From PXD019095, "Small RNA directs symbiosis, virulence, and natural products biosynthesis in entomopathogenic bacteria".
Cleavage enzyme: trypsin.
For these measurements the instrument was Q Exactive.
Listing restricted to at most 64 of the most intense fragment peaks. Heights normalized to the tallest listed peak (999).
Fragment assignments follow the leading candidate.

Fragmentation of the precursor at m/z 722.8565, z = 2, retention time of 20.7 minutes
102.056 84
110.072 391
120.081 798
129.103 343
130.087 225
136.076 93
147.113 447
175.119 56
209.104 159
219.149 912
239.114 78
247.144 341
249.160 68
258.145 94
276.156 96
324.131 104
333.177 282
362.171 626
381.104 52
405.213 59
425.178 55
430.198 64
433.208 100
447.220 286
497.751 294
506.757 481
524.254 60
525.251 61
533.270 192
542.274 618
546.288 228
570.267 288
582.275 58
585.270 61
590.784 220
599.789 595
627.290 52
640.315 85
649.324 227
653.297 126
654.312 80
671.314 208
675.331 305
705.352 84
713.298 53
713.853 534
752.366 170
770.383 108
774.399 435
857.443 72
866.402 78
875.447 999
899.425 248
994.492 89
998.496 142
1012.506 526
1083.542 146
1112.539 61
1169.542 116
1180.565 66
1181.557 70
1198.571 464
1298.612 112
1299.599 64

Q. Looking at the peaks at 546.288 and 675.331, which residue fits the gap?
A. The spacing comes out at 129.043. That corresponds to glutamate (E), residue mass 129.043.

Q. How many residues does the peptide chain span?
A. Length: 13 residues.

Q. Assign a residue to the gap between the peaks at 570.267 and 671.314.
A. Gap 101.047: threonine (T), residue mass 101.048.

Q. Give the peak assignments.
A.
147.113 y(1) +K
276.156 y(2) +E
333.177 y(3) +G
447.220 y(4) +N
546.288 y(5) +V
675.331 y(6) +E
774.399 y(7) +V
875.447 y(8) +T
1012.506 y(9) +H
506.757 y(9)^2
1083.542 y(10) +A
542.274 y(10)^2
1198.571 y(11) +D
599.789 y(11)^2
649.324 y(12)^2 +V
247.144 b(2) +FV
362.171 b(3) +D
433.208 b(4) +A
570.267 b(5) +H
671.314 b(6) +T
770.383 b(7) +V
899.425 b(8) +E
998.496 b(9) +V
1112.539 b(10) +N
1298.612 b(12) +GE
129.103 y(1)-18
130.087 y(1)-17
258.145 y(2)-18
430.198 y(4)-17
857.443 y(8)-18
994.492 y(9)-18
497.751 y(9)-18^2
533.270 y(10)-18^2
1180.565 y(11)-18
590.784 y(11)-18^2
640.315 y(12)-18^2
752.366 b(7)-18
219.149 a(2)
405.213 a(4)
713.853 p-18^2
209.104 internal AH
239.114 internal HT
324.131 internal DAH
425.178 internal DAHT
102.056 imm E
110.072 imm H
120.081 imm F
1181.557 y(11)-18 iso1
1299.599 b(12) iso1

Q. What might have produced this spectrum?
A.
#1 FVDAHTVEVNGEK (0.99)

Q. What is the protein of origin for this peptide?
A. Glutathione reductase (gorA, A0A6L9JL96), residues 117 to 129.

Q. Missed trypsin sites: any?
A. Zero missed sites.

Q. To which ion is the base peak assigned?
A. m/z 875.447 corresponds to y(8), i.e. the last 8 residues (TVEVNGEK), charge 1+.